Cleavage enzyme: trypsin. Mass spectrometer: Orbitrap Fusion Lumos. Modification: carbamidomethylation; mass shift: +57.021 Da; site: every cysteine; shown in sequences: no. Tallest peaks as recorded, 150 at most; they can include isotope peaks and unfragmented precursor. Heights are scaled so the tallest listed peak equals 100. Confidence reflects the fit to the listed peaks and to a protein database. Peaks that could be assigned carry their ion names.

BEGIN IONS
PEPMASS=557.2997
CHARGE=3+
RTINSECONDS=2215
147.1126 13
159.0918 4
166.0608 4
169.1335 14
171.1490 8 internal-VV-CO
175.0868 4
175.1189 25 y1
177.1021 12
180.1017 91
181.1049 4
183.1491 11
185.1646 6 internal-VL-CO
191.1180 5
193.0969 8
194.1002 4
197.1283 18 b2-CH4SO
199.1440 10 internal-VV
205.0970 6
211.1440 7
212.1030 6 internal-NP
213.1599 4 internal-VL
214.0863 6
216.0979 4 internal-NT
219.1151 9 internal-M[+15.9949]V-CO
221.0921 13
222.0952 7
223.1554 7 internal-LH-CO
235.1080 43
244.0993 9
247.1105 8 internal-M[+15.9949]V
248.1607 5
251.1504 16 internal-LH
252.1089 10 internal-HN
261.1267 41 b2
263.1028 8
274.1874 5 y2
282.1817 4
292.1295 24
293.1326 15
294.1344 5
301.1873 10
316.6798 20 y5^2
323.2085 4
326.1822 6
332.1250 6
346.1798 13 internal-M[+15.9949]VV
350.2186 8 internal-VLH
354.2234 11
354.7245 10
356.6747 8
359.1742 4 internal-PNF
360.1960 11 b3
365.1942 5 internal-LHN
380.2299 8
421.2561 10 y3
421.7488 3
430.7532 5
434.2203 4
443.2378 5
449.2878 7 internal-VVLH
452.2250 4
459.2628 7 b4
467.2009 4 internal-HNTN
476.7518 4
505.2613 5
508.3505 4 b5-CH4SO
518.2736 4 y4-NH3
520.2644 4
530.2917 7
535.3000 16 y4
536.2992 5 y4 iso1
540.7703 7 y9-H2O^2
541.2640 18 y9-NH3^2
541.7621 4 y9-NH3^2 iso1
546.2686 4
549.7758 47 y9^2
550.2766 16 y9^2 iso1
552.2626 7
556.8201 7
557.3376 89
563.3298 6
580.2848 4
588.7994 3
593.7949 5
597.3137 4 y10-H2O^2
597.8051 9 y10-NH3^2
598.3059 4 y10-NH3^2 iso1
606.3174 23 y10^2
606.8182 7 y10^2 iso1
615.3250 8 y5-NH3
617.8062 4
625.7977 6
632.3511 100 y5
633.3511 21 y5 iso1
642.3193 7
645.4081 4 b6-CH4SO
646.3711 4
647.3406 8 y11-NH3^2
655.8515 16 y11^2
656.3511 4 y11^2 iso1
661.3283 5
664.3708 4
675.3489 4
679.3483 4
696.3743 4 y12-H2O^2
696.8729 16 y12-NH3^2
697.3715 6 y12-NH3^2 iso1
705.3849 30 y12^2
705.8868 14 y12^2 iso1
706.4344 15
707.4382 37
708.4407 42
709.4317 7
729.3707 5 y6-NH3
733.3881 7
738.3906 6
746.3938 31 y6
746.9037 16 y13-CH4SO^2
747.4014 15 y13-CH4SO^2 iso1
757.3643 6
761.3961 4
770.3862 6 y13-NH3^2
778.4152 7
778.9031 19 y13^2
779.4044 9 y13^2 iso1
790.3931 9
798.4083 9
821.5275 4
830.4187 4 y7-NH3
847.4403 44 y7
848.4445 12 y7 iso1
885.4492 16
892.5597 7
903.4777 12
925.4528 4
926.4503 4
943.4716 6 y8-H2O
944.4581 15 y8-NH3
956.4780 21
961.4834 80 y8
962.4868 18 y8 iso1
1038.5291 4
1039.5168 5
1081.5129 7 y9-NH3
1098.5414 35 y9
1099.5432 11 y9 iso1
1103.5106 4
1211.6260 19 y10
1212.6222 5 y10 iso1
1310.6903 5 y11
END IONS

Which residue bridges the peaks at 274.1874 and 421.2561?
The spacing comes out at 147.0687. That corresponds to phenylalanine (F), residue mass 147.0684.

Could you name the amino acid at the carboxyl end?
Arginine, symbol R.

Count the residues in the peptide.
Residues: 14.

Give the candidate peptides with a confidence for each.
LM[+15.9949]VVLHNTNPNFVR
Probability: 99%
Close rivals: none

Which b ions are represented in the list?
b2, b3 and b4.

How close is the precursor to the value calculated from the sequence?
The error is +0.2 ppm, given a calculated m/z of 557.2996.